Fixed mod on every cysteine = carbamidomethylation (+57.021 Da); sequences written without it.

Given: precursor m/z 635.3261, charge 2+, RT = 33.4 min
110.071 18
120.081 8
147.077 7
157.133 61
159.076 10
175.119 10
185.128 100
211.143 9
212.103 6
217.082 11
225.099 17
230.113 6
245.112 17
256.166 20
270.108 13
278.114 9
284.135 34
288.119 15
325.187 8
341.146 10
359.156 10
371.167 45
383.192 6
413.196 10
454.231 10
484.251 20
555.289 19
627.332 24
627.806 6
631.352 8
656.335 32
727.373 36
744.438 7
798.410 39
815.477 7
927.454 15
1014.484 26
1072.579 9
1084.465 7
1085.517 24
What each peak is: y1 +Q = 147.077 | y2 +H = 284.135 | y3 +S = 371.167 | y4 +I = 484.251 | y5 +A = 555.289 | y6 +T = 656.335 | y7 +A = 727.373 | y8 +A = 798.410 | y9 +E = 927.454 | y10 +S = 1014.484 | y11 +A = 1085.517 | b2 +LA = 185.128 | b3 +A = 256.166 | b4-H2O = 325.187 | b5-H2O = 454.231 | a2 = 157.133 | internal AS = 159.076 | internal AAS-H2O = 212.103 | internal SE = 217.082 | internal SH = 225.099 | internal AAS = 230.113 | internal ASE-H2O = 270.108 | internal ASE = 288.119 | internal AASE = 359.156 | H immonium = 110.071
What it could be:
- LAASEAATAISHQ: very strong
Chemical formula: C53H88N16O20 | Monoisotopic mass: 1268.6361 Da | Share of listed intensity explained: 80% | Measured neutral mass: 1268.638 Da | Order taken from the database: L1-A2

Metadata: The material is from Homo sapiens. Conditions of this sample: method: Q Exactive, LC-MS/MS. Fragmentation mode: HCD.